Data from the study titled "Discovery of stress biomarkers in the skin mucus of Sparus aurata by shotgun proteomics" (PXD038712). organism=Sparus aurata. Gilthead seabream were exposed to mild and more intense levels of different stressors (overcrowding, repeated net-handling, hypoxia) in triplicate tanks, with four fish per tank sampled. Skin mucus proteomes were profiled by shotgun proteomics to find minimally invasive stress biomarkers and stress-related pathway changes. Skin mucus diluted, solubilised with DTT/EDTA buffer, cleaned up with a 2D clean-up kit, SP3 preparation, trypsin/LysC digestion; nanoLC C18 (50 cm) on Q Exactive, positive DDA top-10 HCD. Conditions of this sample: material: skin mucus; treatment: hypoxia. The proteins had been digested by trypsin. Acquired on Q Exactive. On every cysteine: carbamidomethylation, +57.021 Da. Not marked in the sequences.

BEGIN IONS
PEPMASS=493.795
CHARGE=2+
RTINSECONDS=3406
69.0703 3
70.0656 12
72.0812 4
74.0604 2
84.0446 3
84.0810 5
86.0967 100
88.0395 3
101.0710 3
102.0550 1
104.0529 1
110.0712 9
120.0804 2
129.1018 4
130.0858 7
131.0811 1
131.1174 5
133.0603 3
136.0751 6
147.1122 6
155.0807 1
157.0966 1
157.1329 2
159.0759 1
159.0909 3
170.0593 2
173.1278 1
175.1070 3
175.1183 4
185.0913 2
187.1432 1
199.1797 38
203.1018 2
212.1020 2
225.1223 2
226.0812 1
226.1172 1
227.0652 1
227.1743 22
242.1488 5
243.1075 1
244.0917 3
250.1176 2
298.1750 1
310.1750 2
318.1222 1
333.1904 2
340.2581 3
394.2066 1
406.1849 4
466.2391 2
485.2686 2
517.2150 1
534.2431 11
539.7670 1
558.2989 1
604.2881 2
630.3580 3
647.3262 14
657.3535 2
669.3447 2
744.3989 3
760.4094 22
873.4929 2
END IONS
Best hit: IIIIQACR, very high
PTMs: only the fixed ones
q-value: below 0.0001
Measured neutral mass: 985.575 Da
Order not shown by the fragments: A6-C7
Labelled peaks: 175.12 is y(1); 406.18 is y(3); 534.24 is y(4); 647.33 is y(5); 760.41 is y(6); 873.49 is y(7); 227.17 is b(2); 340.26 is b(3); 318.12 is y(2)-NH3; 517.22 is y(4)-NH3; 199.18 is a(2); 242.15 is internal IQ; 84.04 is Q-NH3 immonium; 86.10 is L/I immonium; 101.07 is Q immonium